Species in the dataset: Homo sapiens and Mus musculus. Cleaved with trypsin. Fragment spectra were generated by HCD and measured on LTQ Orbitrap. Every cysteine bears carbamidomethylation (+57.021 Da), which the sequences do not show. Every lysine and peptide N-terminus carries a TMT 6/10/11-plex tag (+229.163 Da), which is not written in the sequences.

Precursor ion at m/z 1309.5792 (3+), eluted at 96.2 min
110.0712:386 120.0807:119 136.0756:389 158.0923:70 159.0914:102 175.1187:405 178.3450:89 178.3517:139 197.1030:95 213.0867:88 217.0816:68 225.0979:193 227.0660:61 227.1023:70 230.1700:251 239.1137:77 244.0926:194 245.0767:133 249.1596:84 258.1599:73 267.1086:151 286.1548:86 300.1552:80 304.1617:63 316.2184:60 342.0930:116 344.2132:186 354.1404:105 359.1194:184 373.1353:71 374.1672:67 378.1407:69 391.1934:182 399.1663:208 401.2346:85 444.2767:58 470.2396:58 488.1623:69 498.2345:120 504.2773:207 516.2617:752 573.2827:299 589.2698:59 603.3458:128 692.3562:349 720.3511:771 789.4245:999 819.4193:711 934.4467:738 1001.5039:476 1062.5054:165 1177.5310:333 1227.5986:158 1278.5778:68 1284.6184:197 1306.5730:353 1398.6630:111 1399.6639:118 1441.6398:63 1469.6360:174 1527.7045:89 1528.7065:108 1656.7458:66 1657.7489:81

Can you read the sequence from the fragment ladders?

Precursor m/z 1309.5792, charge 3+, neutral mass 3925.716 Da.

Starting from water plus a proton (19.018), the y series reads from the C-terminus:
y1 175.1187: +156.1009 = R
y2 304.1617: +129.0430 = E
y3 391.1934: +87.0317 = S
y4 504.2773: +113.0839 = L/I
y5 603.3458: +99.0685 = V
y6 789.4245: +186.0787 = W
y8 1001.5039: +212.0794 = a gap consistent with D + P
y10 1227.5986: +226.0947 = a gap consistent with E + P
y11 1284.6184: +57.0198 = G
y12 1398.6630: +114.0446 = N
y13 1527.7045: +129.0415 = E
y14 1656.7458: +129.0413 = E
End of the y ladder to MH+: 2269.98 = an open gap

Starting from a proton (1.007), the b series reads from the N-terminus:
b1 344.2132: +343.2059 = N with the terminal +229.16
b2 401.2346: +57.0214 = G
b3 516.2617: +115.0271 = D
b4 573.2827: +57.0210 = G
b5 720.3511: +147.0684 = F
b6 819.4193: +99.0682 = V
b7 934.4467: +115.0274 = D
b8 1062.5054: +128.0587 = Q
b9 1177.5310: +115.0256 = D
b10 1306.5730: +129.0420 = E
b11 1469.6360: +163.0630 = Y

Between the cleavages of b 1469.6360 and y 1656.7458, by the precursor mass: 801.35 = an open gap

So far the sequence reads NGDGFVDQDEY<gap 801.35>EENG<gap 226.0947><gap 212.0794>WVLSER, with masses in place of the unread parts. L is written for L/I.

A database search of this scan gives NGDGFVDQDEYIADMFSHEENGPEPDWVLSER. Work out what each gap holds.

IADMFSH accounts for the 801.35 gap (calc. 801.348).
PE accounts for the 226.0947 gap (calc. 226.095).
PD accounts for the 212.0794 gap (calc. 212.080).
Calculated mass 3925.722 Da; observed 3925.716 Da.

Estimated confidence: 99%
Fragment annotation: imm(H) = 110.0712 | imm(F) = 120.0807 | imm(Y) = 136.0756 | y1-NH3 = 158.0923 | imm(W) = 159.0914 | y1 = 175.1187 | int(SH-CO) = 197.1030 | int(PD) = 213.0867 | int(SE) = 217.0816 | int(SH) = 225.0979 | int(DE-H2O) = 227.0660 | int(PE) = 227.1023 | tag ion = 230.1700 | int(HE-CO) = 239.1137 | int(DQ) = 244.0926 | int(DE) = 245.0767 | int(WV-CO) = 258.1599 | int(HE) = 267.1086 | int(WV) = 286.1548 | int(IAD) = 300.1552 | y2 = 304.1617 | a1 = 316.2184 | b1 = 344.2132 | int(SHE) = 354.1404 | int(DQD) = 359.1194 | int(QDE) = 373.1353 | y3-NH3 = 374.1672 | y3 = 391.1934 | int(PDW) = 399.1663 | b2 = 401.2346 | int(DQDE) = 488.1623 | int(PDWV) = 498.2345 | y4 = 504.2773 | b3 = 516.2617 | b4 = 573.2827 | y5 = 603.3458 | a5 = 692.3562 | b5 = 720.3511 | y6 = 789.4245 | b6 = 819.4193 | b7 = 934.4467 | y8 = 1001.5039 | b8 = 1062.5054 | b9 = 1177.5310 | y10 = 1227.5986 | a10 = 1278.5778 | y11 = 1284.6184 | b10 = 1306.5730 | y12 = 1398.6630 | y12 M+1 = 1399.6639 | a11 = 1441.6398 | b11 = 1469.6360 | y13 = 1527.7045 | y13 M+1 = 1528.7065 | y14 = 1656.7458 | y14 M+1 = 1657.7489